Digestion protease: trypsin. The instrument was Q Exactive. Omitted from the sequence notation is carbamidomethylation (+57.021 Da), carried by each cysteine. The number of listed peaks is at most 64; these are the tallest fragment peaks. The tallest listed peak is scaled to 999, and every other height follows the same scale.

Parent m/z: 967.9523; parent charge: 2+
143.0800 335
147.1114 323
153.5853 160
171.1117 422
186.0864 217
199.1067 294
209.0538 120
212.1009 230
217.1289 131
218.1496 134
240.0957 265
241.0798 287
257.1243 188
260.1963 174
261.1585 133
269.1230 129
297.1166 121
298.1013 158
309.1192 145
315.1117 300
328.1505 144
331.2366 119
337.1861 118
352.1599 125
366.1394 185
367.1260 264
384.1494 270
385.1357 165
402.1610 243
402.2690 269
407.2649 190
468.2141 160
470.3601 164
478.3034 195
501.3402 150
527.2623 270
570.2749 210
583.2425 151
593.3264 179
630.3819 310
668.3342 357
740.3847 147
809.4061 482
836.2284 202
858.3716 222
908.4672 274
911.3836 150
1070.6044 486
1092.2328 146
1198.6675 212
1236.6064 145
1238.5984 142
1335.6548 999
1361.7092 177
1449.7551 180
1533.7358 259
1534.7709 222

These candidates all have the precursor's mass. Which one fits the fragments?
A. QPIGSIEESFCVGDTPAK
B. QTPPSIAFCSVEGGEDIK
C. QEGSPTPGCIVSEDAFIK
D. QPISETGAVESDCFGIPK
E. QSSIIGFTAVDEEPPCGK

C. Ion matches (b and y): 2 for A, 2 for B, 12 for C, 1 for D and 1 for E.

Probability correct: 0.90
Annotation:
147.1114 → y1
171.1117 → internal PT-CO
199.1067 → internal PT
240.0957 → b2-H2O
241.0798 → b2-NH3
260.1963 → y2
261.1585 → internal FI
297.1166 → b3-H2O
298.1013 → b3-NH3
315.1117 → internal PGC
384.1494 → b4-H2O
385.1357 → b4-NH3
402.1610 → b4
407.2649 → y3
478.3034 → y4
527.2623 → internal PGCIV
583.2425 → b6-NH3
593.3264 → y5
668.3342 → y12++
809.4061 → y7
908.4672 → y8
1238.5984 → y11
1335.6548 → y12
1533.7358 → y14